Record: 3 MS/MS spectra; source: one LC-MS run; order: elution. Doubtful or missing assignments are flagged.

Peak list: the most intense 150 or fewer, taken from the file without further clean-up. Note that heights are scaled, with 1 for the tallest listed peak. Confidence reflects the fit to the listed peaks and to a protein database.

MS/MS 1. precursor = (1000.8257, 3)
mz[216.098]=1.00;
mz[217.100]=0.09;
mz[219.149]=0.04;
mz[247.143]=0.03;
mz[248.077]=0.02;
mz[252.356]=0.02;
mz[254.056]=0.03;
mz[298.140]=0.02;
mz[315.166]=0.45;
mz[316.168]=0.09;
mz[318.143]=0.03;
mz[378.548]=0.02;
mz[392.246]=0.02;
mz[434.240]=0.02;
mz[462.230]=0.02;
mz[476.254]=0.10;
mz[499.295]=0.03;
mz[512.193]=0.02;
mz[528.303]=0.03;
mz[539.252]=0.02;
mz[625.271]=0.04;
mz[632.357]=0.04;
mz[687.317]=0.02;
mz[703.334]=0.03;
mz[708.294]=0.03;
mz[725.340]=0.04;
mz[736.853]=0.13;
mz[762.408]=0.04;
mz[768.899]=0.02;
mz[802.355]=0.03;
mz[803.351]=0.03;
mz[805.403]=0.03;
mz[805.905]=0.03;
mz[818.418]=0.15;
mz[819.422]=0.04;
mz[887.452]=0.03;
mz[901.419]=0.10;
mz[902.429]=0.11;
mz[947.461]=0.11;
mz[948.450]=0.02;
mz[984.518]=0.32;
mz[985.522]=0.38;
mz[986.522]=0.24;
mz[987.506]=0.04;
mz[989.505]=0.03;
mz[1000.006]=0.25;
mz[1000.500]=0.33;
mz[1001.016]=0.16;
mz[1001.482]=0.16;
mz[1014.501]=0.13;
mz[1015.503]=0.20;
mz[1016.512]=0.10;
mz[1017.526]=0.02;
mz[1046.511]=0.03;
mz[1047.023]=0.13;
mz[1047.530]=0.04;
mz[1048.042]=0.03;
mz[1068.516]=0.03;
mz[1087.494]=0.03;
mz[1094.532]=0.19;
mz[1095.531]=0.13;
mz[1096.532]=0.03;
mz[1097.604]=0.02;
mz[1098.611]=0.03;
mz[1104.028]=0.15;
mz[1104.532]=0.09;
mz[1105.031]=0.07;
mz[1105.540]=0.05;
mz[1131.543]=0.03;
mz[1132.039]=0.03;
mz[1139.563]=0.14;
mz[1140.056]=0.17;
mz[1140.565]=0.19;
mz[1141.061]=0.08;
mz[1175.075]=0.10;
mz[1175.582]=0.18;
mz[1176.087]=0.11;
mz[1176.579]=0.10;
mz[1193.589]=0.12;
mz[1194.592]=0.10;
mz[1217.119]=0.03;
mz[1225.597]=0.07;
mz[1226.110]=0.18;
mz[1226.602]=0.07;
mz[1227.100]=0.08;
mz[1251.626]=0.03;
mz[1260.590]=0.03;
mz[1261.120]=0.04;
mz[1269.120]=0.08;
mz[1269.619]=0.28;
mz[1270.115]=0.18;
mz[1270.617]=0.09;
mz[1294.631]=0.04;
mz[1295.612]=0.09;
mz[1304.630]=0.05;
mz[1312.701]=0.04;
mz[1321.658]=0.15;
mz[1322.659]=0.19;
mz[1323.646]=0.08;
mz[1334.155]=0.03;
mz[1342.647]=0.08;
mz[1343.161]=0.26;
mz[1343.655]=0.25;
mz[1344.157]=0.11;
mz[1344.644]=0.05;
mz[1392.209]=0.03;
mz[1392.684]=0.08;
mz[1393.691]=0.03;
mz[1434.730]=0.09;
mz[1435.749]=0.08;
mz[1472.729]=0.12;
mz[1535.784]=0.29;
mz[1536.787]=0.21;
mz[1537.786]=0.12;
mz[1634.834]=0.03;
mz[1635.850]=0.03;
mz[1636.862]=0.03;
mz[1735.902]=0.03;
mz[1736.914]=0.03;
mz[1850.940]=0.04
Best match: SQVFSTAADNQNTVTIQVFEGERPMTK isolated at M+2 (prob. 99%)
Formula: C128H204N36O45S
Share of listed intensity explained: 59%
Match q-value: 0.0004
From protein: Endoplasmic reticulum chaperone BIP (NEMVEDRAFT_v1g216823, A7SSL5)
Protein positions: 452-478
Order not fixed by the main ion series: S1-Q2, Q11-N12, G21-E22, P24-K27
Fragment ions: y4 = 476.25 | y5 = 632.36 | y7 = 818.42 | y8 = 947.46 | y9 = 1094.53 | y10 = 1193.59 | y11 = 1321.66 | y12 = 1434.73 | y13 = 1535.78 | y14 = 1634.83 | y15 = 1735.90 | y17++ = 989.51 | y18++ = 1046.51 | y19++ = 1104.03 | y20++ = 1139.56 | y21++ = 1175.08 | y22++ = 1225.60 | y23++ = 1269.12 | y24++ = 1342.65 | y25++ = 1392.21 | b2 = 216.10 | b3 = 315.17 | b4 = 462.23 | y9-NH3++ = 539.25 | y10-H2O = 1175.58 | y11-NH3 = 1304.63 | y23-NH3++ = 1260.59 | y24-NH3++ = 1334.16 | b3-NH3 = 298.14 | b7-H2O = 703.33 | a4 = 434.24 | internal-VF-CO = 219.15 | internal-VF = 247.14 | b2 13C = 217.10 | b3 13C = 316.17 | y7 13C = 819.42 | y9 13C = 1095.53 | y9 13C2 = 1096.53 | y19++ 13C = 1104.53 | y19++ 13C2 = 1105.03 | y19++ 13C3 = 1105.54 | y20++ 13C = 1140.06 | y20++ 13C2 = 1140.57 | y20++ 13C3 = 1141.06 | y10-H2O 13C = 1176.58 | y10 13C = 1194.59 | y23++ 13C = 1269.62 | y23++ 13C2 = 1270.12 | y23++ 13C3 = 1270.62 | y11 13C = 1322.66 | y24++ 13C = 1343.16 | y24++ 13C2 = 1343.66 | y24++ 13C3 = 1344.16 | y13 13C = 1536.79 | y13 13C2 = 1537.79 | y14 13C = 1635.85 | y14 13C2 = 1636.86 | y15 13C = 1736.91

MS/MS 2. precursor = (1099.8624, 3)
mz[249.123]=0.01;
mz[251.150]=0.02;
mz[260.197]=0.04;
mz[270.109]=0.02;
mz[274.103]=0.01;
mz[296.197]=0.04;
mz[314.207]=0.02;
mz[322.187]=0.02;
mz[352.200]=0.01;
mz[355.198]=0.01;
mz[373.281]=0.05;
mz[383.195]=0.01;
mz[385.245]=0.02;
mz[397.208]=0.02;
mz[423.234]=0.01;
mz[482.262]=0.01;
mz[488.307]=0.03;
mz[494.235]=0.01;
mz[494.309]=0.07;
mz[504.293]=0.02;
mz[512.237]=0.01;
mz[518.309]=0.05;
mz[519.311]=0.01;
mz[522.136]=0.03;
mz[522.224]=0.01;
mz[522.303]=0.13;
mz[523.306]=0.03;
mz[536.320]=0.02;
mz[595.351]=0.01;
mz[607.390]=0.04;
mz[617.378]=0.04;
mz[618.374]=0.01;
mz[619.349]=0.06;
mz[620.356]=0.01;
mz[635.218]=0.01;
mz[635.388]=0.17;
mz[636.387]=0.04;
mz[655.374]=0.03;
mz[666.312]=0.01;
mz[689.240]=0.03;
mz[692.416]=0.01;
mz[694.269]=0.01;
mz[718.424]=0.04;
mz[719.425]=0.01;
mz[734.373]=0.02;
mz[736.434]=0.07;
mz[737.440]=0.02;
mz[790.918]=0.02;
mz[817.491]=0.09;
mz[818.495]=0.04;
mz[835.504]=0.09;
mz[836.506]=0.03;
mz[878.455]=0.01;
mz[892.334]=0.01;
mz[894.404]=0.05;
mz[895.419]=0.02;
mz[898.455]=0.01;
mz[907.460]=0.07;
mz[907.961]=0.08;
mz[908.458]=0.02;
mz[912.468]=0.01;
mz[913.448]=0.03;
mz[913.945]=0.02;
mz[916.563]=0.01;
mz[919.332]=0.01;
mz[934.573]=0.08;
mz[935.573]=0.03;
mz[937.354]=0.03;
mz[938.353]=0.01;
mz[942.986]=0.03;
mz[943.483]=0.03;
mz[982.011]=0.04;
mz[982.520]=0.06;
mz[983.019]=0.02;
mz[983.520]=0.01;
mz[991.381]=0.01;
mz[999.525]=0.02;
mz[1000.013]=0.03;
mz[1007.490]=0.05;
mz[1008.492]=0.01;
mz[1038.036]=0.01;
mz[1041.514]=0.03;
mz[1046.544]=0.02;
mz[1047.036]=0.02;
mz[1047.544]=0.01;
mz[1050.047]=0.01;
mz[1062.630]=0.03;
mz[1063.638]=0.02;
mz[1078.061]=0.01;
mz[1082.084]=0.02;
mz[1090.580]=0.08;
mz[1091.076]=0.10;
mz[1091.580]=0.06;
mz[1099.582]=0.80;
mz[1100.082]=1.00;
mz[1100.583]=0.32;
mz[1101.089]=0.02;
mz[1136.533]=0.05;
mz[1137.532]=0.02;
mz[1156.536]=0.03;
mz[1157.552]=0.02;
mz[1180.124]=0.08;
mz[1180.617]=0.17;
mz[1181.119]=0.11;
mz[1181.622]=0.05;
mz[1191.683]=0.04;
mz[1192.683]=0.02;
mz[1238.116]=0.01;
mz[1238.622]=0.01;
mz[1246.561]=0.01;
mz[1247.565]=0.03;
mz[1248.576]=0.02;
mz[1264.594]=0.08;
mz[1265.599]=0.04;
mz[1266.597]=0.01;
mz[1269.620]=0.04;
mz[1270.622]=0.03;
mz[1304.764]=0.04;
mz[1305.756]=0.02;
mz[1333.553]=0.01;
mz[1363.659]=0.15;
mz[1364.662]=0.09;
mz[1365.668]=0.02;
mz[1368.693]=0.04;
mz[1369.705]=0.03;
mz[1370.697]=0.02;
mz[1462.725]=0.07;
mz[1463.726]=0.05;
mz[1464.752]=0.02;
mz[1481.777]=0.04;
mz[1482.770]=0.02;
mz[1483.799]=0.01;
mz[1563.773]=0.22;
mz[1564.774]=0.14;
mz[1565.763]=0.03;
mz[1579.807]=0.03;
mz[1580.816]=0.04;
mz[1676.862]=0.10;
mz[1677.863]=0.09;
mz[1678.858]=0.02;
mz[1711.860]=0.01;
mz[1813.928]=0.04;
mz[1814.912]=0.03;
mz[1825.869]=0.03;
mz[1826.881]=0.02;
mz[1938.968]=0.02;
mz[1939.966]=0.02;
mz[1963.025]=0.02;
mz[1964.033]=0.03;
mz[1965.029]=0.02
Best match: TFSGEGDQDPGIEPGDIVIVLDEQEHPVFR isolated at M+2 (prob. 99%)
Formula: C145H219N37O51
Share of listed intensity explained: 16%
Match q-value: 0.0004
From protein: DnaJ homolog subfamily A member 1 (NEMVEDRAFT_v1g241689, A7RZ26)
Protein positions: 224-253
Order not fixed by the main ion series: T1-F2, S3-E5, G6-D7, Q8-D9, P10-I12, P14-I17, Q24-E25, P27-V28, F29-R30
Fragment ions: y2 = 322.19 | y4 = 518.31 | y5 = 655.37 | y7 = 912.47 | y8 = 1041.51 | y9 = 1156.54 | y10 = 1269.62 | y11 = 1368.69 | y12 = 1481.78 | y13++ = 790.92 | y17 = 1963.03 | y17++ = 982.01 | y18++ = 1046.54 | y21++ = 1180.12 | b2 = 249.12 | b5 = 522.22 | b7 = 694.27 | b9 = 937.35 | b13 = 1333.55 | y12-NH3 = 1464.75 | b9-H2O = 919.33 | y4 13C = 519.31 | b9 13C = 938.35 | y17++ 13C = 982.52 | y17++ 13C2 = 983.02 | y17++ 13C3 = 983.52 | y21++ 13C = 1180.62 | y21++ 13C2 = 1181.12 | y21++ 13C3 = 1181.62 | y10 13C = 1270.62 | y11 13C = 1369.71 | y11 13C2 = 1370.70 | y12 13C = 1482.77 | y17 13C = 1964.03 | y17 13C2 = 1965.03

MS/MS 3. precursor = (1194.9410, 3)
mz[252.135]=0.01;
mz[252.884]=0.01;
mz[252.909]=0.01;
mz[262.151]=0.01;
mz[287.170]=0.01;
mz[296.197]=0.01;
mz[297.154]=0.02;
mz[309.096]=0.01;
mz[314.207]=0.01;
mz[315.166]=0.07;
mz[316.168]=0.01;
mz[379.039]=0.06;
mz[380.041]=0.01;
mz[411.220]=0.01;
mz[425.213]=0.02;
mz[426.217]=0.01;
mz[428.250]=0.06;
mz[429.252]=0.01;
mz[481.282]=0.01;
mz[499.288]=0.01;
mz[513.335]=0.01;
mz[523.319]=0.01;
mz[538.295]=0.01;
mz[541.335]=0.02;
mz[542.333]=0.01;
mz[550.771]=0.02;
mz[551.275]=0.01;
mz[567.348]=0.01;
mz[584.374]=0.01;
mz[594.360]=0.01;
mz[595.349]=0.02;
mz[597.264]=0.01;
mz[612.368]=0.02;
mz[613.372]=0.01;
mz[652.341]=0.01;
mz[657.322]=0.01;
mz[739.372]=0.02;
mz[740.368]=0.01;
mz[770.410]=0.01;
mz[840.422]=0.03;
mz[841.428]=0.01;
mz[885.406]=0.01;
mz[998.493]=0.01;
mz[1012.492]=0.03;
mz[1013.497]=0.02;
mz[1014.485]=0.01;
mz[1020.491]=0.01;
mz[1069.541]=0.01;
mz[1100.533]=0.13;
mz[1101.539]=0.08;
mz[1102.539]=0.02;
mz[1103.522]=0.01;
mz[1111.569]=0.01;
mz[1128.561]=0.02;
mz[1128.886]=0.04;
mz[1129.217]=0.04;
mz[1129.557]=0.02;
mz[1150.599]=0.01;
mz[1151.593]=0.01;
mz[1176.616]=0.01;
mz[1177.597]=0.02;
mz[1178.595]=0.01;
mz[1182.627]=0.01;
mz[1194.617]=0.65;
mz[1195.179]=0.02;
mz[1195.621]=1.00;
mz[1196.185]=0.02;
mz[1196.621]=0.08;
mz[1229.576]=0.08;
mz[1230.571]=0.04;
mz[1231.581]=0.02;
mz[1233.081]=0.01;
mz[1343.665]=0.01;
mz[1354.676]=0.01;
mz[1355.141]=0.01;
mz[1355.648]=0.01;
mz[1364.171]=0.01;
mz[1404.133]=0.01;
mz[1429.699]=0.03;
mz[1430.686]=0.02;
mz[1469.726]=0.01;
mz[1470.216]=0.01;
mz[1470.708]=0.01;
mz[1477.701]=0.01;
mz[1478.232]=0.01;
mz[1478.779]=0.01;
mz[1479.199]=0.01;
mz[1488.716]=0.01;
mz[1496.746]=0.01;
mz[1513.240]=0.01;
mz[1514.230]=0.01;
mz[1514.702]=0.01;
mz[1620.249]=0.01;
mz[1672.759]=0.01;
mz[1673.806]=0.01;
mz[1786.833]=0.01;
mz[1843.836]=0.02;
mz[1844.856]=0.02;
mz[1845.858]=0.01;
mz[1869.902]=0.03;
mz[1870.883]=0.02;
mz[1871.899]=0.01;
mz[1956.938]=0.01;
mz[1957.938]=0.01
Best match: NSLLIAPM(+15.99)PTASTAQILGNNESIEPYTSNIYSR isolated at M+1 (prob. 70%); else NSLLIAPM(+15.99)PTASTAQ(+0.98)ILGNNESIEPYTSNIYSR (prob. 10%)
A deamidated peptide is hard to tell from a heavier isotope of the unmodified one.
From protein: Ribonucleoside-diphosphate reductase (NEMVEDRAFT_v1g158066, A7RFW8)
Protein positions: 608-640
Fragment ions, taking the likeliest candidate: y2 = 262.15 | y3 = 425.21 | y4 = 538.30 | y5 = 652.34 | y6 = 739.37 | y7 = 840.42 | y9 = 1100.53 | y9++ = 550.77 | y10 = 1229.58 | y12 = 1429.70 | y14 = 1672.76 | y15 = 1786.83 | y16 = 1843.84 | y17 = 1956.94 | b3 = 315.17 | b4 = 428.25 | b5 = 541.34 | b6 = 612.37 | y15-NH3++ = 885.41 | y25-H2O++ = 1354.68 | y25-NH3++ = 1355.14 | b3-H2O = 297.15 | b4-NH3 = 411.22 | b5-H2O = 523.32 | b6-H2O = 594.36 | b6-NH3 = 595.35 | a3 = 287.17 | a5 = 513.34 | a6 = 584.37 | internal-SLL-H2O = 296.20 | internal-SLL = 314.21 | b3 13C = 316.17 | y3 13C = 426.22 | b4 13C = 429.25 | b5 13C = 542.33 | y9++ 13C = 551.28 | b6 13C = 613.37 | y6 13C = 740.37 | y7 13C = 841.43 | y9 13C = 1101.54 | y9 13C2 = 1102.54 | y10 13C = 1230.57 | y10 13C2 = 1231.58 | y25-NH3++ 13C = 1355.65 | y17 13C = 1957.94

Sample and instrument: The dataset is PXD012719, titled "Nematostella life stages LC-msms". The biological material was derived from Nematostella vectensis. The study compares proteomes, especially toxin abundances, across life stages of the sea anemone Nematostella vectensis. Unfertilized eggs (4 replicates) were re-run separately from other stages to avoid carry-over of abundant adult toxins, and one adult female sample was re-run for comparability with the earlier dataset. Digest: trypsin. Instrument: Q Exactive (fragmentation by HCD).